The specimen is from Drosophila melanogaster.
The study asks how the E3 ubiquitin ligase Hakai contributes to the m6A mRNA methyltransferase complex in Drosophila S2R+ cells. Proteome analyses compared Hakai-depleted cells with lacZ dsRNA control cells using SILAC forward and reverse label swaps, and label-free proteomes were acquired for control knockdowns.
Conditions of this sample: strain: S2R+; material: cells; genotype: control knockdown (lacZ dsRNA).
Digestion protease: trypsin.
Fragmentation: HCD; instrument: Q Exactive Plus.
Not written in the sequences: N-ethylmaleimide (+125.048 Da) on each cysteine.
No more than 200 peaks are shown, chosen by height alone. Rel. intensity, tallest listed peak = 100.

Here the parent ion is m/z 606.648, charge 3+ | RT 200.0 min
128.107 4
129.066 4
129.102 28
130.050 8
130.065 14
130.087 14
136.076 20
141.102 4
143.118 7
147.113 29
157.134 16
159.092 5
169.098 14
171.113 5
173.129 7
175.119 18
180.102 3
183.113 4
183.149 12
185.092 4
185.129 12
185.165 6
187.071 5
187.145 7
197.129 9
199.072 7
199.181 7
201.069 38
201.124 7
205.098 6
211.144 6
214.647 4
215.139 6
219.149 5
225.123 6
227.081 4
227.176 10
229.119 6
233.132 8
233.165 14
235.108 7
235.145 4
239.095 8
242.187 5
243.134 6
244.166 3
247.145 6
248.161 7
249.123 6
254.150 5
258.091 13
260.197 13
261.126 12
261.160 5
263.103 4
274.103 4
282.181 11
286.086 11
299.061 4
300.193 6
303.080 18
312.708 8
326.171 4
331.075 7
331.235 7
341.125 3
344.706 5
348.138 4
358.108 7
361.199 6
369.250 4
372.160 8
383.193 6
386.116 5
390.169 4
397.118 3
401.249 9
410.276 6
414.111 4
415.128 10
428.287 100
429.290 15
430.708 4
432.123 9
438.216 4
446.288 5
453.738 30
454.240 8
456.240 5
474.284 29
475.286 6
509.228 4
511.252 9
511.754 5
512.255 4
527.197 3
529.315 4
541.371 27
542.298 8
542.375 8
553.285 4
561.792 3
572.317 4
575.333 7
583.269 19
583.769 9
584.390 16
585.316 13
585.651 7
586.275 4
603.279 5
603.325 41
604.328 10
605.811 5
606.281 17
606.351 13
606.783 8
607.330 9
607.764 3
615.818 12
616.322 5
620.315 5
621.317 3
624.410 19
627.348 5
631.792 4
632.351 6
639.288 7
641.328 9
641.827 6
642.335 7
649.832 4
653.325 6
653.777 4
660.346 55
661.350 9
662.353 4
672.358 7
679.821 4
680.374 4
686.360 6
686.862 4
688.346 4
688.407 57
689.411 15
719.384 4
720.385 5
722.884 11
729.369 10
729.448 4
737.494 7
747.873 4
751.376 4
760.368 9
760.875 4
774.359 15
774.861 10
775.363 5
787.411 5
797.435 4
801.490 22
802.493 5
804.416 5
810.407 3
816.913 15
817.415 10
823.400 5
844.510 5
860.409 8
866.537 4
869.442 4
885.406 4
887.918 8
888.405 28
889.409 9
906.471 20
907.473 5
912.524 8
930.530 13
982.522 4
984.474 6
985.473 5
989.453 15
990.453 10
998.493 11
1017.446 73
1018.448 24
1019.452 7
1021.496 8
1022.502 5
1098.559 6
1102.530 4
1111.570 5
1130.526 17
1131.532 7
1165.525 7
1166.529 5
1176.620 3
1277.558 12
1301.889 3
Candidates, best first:
  RFGLEGCEIM[Oxidation]IPALK, probability 0.99
Molecular formula: C81H132N20O23S2; Calculated monoisotopic mass: 1816.9216 Da; Intensity explained: 54%; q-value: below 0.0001; Protein: 2-oxoglutarate dehydrogenase, mitochondrial (Ogdh1, A8JNU6); Taxon: Drosophila melanogaster; Measured neutral mass: 1816.922 Da
Peak assignments: 147.113 y1; 260.197 y2; 331.235 y3; 428.287 y4; 214.647 y4^2+; 541.371 y5; 688.407 y6; 344.706 y6^2+; 801.490 y7; 401.249 y7^2+; 930.530 y8; 729.369 y12^2+; 361.199 b3; 474.284 b4; 603.325 b5; 660.346 b6; 888.405 b7; 1017.446 b8; 509.228 b8^2+; 1130.526 b9; 1277.558 b10; 639.288 b10^2+; 129.102 y1-H2O; 130.087 y1-NH3; 242.187 y2-H2O; 410.276 y4-H2O; 624.410 y6-CH4SO; 312.708 y6-CH4SO^2+; 737.494 y7-CH4SO; 369.250 y7-CH4SO^2+; 866.537 y8-CH4SO; 912.524 y8-H2O; 585.316 b5-H2O; 446.288 a4; 575.333 a5; 632.351 a6; 860.409 a7; 989.453 a8; 1102.530 a9; 141.102 PA-CO internal; 143.118 GL-CO internal; 157.134 AL-CO internal; 169.098 PA internal; 171.113 GL internal; 183.149 IP-CO internal; 185.129 AL internal; 187.071 EG internal; 205.098 FG internal; 211.144 IP internal; 215.139 LE-CO internal; 225.123 LE-H2O internal; 233.132 IM[Oxidation]-CO internal; 243.134 LE internal; 258.091 GC-CO internal; 261.126 IM[Oxidation] internal; 282.181 IPA internal; 286.086 GC internal; 358.108 CE internal; 372.160 EIM[Oxidation]-H2O internal; 390.169 EIM[Oxidation] internal; 397.118 EGC-H2O internal; 415.128 EGC internal; 429.290 y4 iso1; 475.286 b4 iso1; 542.375 y5 iso1; 604.328 b5 iso1; 661.350 b6 iso1; 662.353 b6 iso2; 689.411 y6 iso1; 802.493 y7 iso1; 889.409 b7 iso1; 990.453 a8 iso1; 1018.448 b8 iso1; 1019.452 b8 iso2; 1131.532 b9 iso1